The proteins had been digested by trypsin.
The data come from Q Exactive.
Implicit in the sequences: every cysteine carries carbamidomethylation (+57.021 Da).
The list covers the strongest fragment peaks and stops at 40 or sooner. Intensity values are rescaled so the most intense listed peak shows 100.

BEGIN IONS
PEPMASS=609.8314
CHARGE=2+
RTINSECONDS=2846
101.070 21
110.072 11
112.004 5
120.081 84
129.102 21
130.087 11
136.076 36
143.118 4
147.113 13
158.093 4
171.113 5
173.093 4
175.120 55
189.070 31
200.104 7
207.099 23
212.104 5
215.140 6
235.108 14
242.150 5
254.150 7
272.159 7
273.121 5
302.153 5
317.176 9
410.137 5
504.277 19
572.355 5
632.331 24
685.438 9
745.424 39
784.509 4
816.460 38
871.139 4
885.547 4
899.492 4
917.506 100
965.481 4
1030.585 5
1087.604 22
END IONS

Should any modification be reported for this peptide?
No, there is none to report.

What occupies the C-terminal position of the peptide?
Arginine, written R.

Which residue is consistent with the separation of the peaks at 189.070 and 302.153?
The spacing comes out at 113.083. That corresponds to leucine or isoleucine (L/I), residue mass 113.084.

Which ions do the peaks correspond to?
175.120  y1 +R
504.277  y4 +TLD
632.331  y5 +Q
745.424  y6 +L
816.460  y7 +A
917.506  y8 +T
1030.585  y9 +I
1087.604  y10 +G
189.070  b2 +MG
302.153  b3 +I
158.093  y1-NH3
273.121  y2-NH3
899.492  y8-H2O
143.118  int. GI-CO
171.113  int. GI
173.093  int. TA
215.140  int. IT
242.150  int. LQ
254.150  int. GIT-H2O
272.159  int. GIT
101.070  imm. Q

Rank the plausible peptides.
MGITALQTLDR - 0.99
Likely also present: FGQTVIVALNR [z=2] - y5 572.355, y6 685.438, y7 784.509, y8 885.547